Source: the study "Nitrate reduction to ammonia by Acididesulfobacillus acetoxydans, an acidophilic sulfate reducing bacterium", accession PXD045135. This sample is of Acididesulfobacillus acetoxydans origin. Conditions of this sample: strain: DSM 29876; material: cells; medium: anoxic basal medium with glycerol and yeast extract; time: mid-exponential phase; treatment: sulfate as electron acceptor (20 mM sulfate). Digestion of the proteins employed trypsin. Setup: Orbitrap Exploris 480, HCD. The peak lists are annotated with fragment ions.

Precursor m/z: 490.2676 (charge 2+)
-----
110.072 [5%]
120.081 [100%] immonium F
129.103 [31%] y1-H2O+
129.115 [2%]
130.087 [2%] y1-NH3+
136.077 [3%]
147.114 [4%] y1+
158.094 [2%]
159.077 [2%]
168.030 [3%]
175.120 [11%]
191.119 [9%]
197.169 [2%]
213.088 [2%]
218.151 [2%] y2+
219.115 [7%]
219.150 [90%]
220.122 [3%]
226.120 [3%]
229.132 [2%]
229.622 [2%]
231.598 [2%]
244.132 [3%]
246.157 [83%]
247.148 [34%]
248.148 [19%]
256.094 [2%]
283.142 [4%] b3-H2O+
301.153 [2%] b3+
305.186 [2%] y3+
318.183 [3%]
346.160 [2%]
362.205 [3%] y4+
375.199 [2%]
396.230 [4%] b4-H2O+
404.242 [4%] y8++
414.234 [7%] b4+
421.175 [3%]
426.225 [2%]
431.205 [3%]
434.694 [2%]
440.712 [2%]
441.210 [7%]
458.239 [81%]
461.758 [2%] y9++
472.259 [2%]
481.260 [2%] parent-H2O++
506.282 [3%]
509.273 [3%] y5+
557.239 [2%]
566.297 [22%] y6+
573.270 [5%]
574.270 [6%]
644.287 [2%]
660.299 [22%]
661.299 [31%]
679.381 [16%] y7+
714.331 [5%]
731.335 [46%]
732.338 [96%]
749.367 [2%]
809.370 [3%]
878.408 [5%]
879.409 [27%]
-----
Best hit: GDKLGFGSAK
Certainty: almost certain
PTMs: none | Elemental formula: C43H70N12O14 | Explained intensity: 24% | Measured neutral mass: 978.521 Da
Another precursor seems to contribute: VFASDPDAR (2+), giving 175.120 [y1+] | 246.157 [y2+] | 318.183 [b3+] | 458.239 [y4+] | 660.299 [y6+] | 731.335 [y7+] | 878.408 [y8+]